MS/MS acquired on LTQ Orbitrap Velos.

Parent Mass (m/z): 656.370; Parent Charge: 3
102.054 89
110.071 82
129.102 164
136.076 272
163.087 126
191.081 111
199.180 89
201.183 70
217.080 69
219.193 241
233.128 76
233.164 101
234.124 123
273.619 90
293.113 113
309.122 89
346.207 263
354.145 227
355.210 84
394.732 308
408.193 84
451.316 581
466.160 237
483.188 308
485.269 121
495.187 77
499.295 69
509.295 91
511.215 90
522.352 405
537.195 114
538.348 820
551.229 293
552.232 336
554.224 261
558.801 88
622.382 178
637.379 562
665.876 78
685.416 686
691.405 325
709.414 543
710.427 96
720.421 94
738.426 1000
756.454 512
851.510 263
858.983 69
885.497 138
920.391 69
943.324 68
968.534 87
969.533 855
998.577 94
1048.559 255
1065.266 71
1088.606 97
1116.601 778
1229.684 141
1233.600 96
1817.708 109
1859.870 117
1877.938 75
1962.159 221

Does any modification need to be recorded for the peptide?
Yes, list an iTRAQ 8-plex tag on the N-terminus and an iTRAQ 8-plex tag on K12.

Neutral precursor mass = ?
A neutral mass of 1966.088 Da follows from (m/z − 1.00728) × 3.

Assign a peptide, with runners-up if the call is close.
  [+304.2054]-GFISPYFITDAK[+304.2054] (secure)

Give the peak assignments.
imm Y at 136.076 | internal TD at 217.080 | internal PYF at 408.193 | y1+ at 451.316 | b2+ at 509.295 | y2+ at 522.352 | b3+ at 622.382 | y3+ at 637.379 | b4-H2O+ at 691.405 | b4+ at 709.414 | b4+ isotope at 710.427 | y4-H2O+ at 720.421 | y4+ at 738.426 | y5+ at 851.510 | b6+ at 969.533 | y6+ at 998.577 | a7+ at 1088.606 | b7+ at 1116.601 | b8+ at 1229.684

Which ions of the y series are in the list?
y1, y2, y3, y4, y5 and y6.